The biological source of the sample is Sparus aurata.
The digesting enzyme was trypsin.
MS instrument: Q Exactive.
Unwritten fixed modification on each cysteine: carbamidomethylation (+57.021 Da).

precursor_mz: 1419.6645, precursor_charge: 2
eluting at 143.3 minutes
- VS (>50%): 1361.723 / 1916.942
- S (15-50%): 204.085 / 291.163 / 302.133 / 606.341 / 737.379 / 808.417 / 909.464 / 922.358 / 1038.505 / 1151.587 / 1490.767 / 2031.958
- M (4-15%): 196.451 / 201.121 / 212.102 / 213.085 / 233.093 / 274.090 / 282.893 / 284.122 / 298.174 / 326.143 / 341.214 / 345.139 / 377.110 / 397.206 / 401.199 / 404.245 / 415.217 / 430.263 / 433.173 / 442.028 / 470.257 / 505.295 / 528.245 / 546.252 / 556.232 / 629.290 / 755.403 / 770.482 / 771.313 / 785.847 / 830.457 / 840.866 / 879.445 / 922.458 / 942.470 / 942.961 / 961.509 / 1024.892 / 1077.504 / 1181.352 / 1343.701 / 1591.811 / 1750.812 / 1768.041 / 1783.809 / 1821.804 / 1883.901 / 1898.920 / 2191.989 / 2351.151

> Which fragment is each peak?
291.163 y3 | 404.245 y4 | 505.295 y5 | 606.341 y6 | 737.379 y7 | 808.417 y8 | 909.464 y9 | 1038.505 y10 | 1151.587 y11 | 1361.723 y13 | 1490.767 y14 | 1591.811 y15 | 1916.942 y18 | 2031.958 y19 | 2191.989 y20 | 415.217 b4 | 546.252 b5 | 922.358 b8 | 1343.701 y13-H2O | 1898.920 y18-H2O | 397.206 b4-H2O | 528.245 b5-H2O | 629.290 b6-H2O | 212.102 int. PN | 213.085 int. DP | 233.093 int. TM | 284.122 int. AET-H2O | 302.133 int. AET | 326.143 int. PNN | 345.139 int. NTE | 377.110 int. TCD | 433.173 int. AETM | 556.232 int. PNNTE

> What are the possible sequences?
IAETMTCDPNNTEPLIETAMTTLGSK
Probability: 0.99
Other candidates: none found

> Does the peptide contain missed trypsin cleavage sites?
Missed cleavages: none.

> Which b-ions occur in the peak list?
b4, b5 and b8.

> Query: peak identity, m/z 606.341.
Peak at m/z 606.341, assigned y6: the last 6 residues (TTLGSK), charge 1+.